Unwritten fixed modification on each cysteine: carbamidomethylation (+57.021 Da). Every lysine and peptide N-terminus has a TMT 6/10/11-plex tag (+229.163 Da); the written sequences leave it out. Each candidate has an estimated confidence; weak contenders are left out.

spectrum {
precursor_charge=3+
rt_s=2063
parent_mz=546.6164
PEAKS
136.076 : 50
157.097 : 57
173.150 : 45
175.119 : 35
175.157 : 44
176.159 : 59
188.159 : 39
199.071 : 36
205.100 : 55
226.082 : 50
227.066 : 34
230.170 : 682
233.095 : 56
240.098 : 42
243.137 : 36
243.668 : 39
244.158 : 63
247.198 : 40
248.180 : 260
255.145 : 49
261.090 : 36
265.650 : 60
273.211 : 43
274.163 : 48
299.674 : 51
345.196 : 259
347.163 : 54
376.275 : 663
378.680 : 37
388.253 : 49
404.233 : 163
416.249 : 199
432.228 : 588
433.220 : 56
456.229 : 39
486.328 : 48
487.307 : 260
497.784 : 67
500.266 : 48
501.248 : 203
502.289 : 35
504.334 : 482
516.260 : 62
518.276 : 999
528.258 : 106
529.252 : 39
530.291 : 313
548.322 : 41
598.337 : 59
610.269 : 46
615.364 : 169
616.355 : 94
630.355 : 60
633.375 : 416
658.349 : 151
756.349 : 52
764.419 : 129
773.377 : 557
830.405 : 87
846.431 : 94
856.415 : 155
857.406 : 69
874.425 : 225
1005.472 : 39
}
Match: WNQDTMEQK [99%]
Elemental formula: C65[13C]8H114N16[15N]2O22S | Precursor mass error: -0.7 ppm | Intensity explained: 54% | From protein: Splicing factor 1 (SF1, Q15637) | Protein positions: 22-30 | Observed mass: 1636.827 Da | Residues the ladder does not order: none
Peak labels: internal TM-CO (205.100); intact tag (230.170); internal TM (233.095); y2-NH3++ (244.158); internal ME (261.090); y1 (376.275); a1 (388.253); b1 (416.249); y2-NH3 (487.307); y2 (504.334); b2 (530.291); y3-H2O (615.364); y3-NH3 (616.355); a3 (630.355); y3 (633.375); b3 (658.349); b4-NH3 (756.349); y4 (764.419); b4 (773.377); a5 (846.431); b5-H2O (856.415); b5 (874.425); b6 (1005.472)

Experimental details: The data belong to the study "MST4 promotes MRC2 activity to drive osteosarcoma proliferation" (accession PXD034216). Sample origin: Homo sapiens. Recorded for this sample: strain: SaOS-2; material: osteosarcoma cells; tmt mix: MST4 overexpression and empty vector control, three replicates each. Protease used: trypsin. Tandem mass spectra were obtained on Orbitrap Fusion by means of HCD fragmentation.